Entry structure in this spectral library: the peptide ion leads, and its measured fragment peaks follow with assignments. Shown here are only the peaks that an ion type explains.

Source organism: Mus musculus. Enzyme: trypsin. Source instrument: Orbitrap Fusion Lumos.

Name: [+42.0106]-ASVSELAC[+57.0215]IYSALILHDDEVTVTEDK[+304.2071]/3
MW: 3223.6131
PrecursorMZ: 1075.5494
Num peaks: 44
110.072 25 imm. H
159.113 21 internal-SV-CO
173.129 11 internal-VT-CO
183.078 11 b2-H2O
187.109 11 internal-SV
201.088 31 b2
201.125 7 internal-VT
217.083 15 internal-SE
232.076 10 internal-AC[+57.0215]
251.152 10 internal-LH
253.094 10 internal-HD
256.131 30 internal-SVS-H2O
272.162 31 a3
274.139 11 internal-SVS
282.146 84 b3-H2O
300.157 86 b3
305.215 14 cleaved tag
330.168 18 internal-SEL
345.160 18 internal-LAC[+57.0215]
366.179 11 internal-LHD
368.120 8 internal-HDD
369.178 86 b4-H2O
387.189 26 b4
435.226 11 internal-IYSA
451.322 68 y1
497.165 14 internal-HDDE
498.221 100 b5-H2O
516.231 41 b5
548.313 13 y7^2
566.348 55 y2
629.315 63 b6
677.381 7 y3-H2O
695.393 36 y3
700.351 31 b7
796.441 97 y4
895.504 26 y5
996.558 39 y6
1045.058 8 y16^2
1095.620 12 y7
1224.665 8 y8
1339.686 18 y9
1454.729 14 y10
1591.788 15 y11
1704.881 8 y12
Confidence: almost certain

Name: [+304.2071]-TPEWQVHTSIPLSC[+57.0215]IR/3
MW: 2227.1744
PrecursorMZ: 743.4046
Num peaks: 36
101.071 13 imm. Q
102.055 5 imm. E
110.072 100 imm. H
159.092 48 imm. W
175.120 21 y1
201.125 4 internal-SI
227.103 8 internal-PE
237.136 5 internal-VH
239.115 9 internal-HT
288.205 4 y2
305.216 9 cleaved tag
315.147 7 internal-WQ
406.264 41 b1
413.183 6 internal-PEW
431.211 5 y3-NH3
458.208 5 internal-PLSC[+57.0215]
518.241 4 y4-NH3
535.266 4 y4
541.242 7 internal-PEWQ
592.321 5 y10^2
604.363 7 a3
632.360 70 b3
676.850 6 b9-H2O^2
728.380 14 y6-NH3
745.406 59 y6
790.442 10 a4
818.441 25 b4
858.490 10 y7
945.524 30 y8
1028.548 7 b6-NH3
1045.570 17 b6
1046.572 49 y9
1165.629 6 y10-H2O
1183.633 26 y10
1282.700 7 y11
1283.705 9 y11 13C
Confidence: almost certain

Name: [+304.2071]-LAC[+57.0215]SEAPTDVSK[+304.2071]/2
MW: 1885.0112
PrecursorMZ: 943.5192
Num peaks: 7
305.215 57 cleaved tag
418.304 100 b1
451.322 44 y1
637.424 52 y3
649.371 58 b3
865.449 81 b5
950.549 77 y6
Confidence: almost certain